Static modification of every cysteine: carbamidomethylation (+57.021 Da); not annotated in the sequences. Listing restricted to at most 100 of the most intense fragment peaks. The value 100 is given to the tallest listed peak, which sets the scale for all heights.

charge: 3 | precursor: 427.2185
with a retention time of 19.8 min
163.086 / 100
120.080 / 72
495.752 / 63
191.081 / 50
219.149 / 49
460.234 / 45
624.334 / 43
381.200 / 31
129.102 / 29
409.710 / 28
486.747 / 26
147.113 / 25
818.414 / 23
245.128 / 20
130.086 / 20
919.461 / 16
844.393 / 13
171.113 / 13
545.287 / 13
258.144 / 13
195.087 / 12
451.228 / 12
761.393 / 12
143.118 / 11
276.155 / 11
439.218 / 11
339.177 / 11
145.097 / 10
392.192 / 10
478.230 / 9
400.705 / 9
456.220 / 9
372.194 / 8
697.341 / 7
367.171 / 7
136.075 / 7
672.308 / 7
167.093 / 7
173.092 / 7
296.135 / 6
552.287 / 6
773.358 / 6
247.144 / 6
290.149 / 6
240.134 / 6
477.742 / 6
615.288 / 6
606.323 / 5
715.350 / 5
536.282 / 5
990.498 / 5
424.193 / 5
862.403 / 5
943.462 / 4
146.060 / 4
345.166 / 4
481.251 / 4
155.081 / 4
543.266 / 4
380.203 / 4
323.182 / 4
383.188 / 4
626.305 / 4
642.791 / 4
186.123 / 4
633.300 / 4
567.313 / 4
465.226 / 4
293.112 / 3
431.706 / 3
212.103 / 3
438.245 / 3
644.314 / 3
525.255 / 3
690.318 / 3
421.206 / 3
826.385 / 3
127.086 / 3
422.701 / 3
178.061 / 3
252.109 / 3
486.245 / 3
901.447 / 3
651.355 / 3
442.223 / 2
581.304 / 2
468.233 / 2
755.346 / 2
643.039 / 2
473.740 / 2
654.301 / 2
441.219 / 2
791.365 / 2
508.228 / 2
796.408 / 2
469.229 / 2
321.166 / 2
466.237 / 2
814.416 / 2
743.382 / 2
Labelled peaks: 163.09 a(1), 120.08 immonium F, 495.75 y(9)^2, 191.08 b(1), 460.23 y(8)^2, 624.33 y(5), 381.20 y(6)^2, 129.10 y(1)-H2O, 409.71 y(7)^2, 486.75 y(9)-H2O^2, 147.11 y(1), 818.41 y(7), 130.09 y(1)-NH3, 919.46 y(8), 171.11 internal VA, 545.29 y(10)^2, 258.14 y(2)-H2O, 195.09 internal GH, 451.23 y(8)-H2O^2, 761.39 y(6), 143.12 internal VA-CO, 276.16 y(2), 439.22 y(3), 145.10 internal AT-CO, 478.23 internal GKYE, 400.71 y(7)-H2O^2, 372.19 y(6)-H2O^2, 367.17 internal ATGH, 136.08 immonium Y, 167.09 internal GH-CO, 173.09 internal AT, 296.14 internal TGH, 290.15 b(2), 606.32 y(5)-H2O, 536.28 y(10)-H2O^2, 990.50 y(9), 155.08 internal AT-H2O, 380.20 internal GHGK, 323.18 internal HGK, 186.12 internal GK, 567.31 y(4), 293.11 internal YE, 421.21 y(3)-H2O, 252.11 internal GHG, 486.25 internal HGKY, 901.45 y(8)-H2O, 743.38 y(6)-H2O
Peptide call: (+43.01)-FVATGHGKYEK
Posterior probability: 0.99
Molecular formula: C58H86N16O17
Mass error: -1.6 ppm
Backbone bonds with an ion: 10 of 10
Protein: Lymphocyte-specific protein 1 (LSP1, P33241)
Residues: 320-330
Organism: Homo sapiens
Precursor neutral mass: 1278.634 Da

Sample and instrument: Species sampled: Homo sapiens. Recorded for this sample: clinical group: histologically normal; time: adult; material: natural killer cells; extract: basic reversed-phase peptide fractionation; method: basic reversed-phase fractionation, LTQ Orbitrap Elite; fraction: 25. For digestion, trypsin was used. Fragmented using HCD.